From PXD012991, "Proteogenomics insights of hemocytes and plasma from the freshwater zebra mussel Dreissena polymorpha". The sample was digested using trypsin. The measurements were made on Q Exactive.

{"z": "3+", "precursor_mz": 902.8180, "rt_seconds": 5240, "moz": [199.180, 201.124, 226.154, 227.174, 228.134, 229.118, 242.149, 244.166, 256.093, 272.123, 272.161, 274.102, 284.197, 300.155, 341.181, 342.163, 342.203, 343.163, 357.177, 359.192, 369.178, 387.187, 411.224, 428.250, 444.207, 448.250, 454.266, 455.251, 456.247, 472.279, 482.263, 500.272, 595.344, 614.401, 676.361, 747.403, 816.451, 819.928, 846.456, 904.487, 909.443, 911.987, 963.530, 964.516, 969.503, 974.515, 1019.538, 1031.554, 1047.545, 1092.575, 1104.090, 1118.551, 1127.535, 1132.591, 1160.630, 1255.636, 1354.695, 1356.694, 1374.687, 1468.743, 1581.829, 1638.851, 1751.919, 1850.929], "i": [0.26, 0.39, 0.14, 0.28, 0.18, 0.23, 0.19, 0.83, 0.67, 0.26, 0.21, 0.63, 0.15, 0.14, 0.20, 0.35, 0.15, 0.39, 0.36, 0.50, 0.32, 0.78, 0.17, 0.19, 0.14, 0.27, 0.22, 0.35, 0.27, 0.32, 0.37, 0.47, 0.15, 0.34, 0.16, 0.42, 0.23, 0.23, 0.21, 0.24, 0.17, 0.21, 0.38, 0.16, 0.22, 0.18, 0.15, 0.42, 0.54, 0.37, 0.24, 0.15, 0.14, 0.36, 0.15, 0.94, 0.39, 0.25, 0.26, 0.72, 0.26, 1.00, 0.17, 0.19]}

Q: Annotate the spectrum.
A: [(199.180, "internal LL-CO"), (201.124, "internal DL-CO"), (226.154, "y2-H2O"), (227.174, "internal LL"), (228.134, "internal LN"), (229.118, "internal DL"), (242.149, "internal ALG"), (244.166, "y2"), (256.093, "b3-H2O"), (272.123, "internal GVD"), (274.102, "b3"), (284.197, "internal LLG"), (300.155, "internal DAL"), (342.203, "internal DLL"), (343.163, "internal GVDA"), (357.177, "internal DALG"), (359.192, "a4"), (369.178, "b4-H2O"), (387.187, "b4"), (472.279, "a5"), (482.263, "y8 2+"), (500.272, "b5"), (595.344, "b6-H2O"), (614.401, "y5"), (816.451, "y7"), (819.928, "y14 2+"), (911.987, "y16 2+"), (963.530, "y8"), (969.503, "y17 2+"), (1047.545, "y19 2+"), (1092.575, "y9"), (1104.090, "y20 2+"), (1160.630, "y21 2+"), (1255.636, "y10"), (1354.695, "y11"), (1468.743, "y12"), (1581.829, "y13"), (1638.851, "y14"), (1751.919, "y15")]

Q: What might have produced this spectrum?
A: GTDLLLGVDALGLNVYEFSDRLTPK
Certainty: 99%

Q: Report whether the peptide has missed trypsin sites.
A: Uncut after R21; total 1.

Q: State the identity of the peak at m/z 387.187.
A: The annotation at m/z 387.187 is b4, which stands for the first 4 residues (GTDL), charge 1+.

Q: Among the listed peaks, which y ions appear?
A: y2, y5, y7, y8, y9, y10, y11, y12, y13, y14, y15, y16, y17, y19, y20 and y21.

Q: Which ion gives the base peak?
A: At m/z 1638.851 the ion is y14, which denotes the last 14 residues (GLNVYEFSDRLTPK), charge 1+.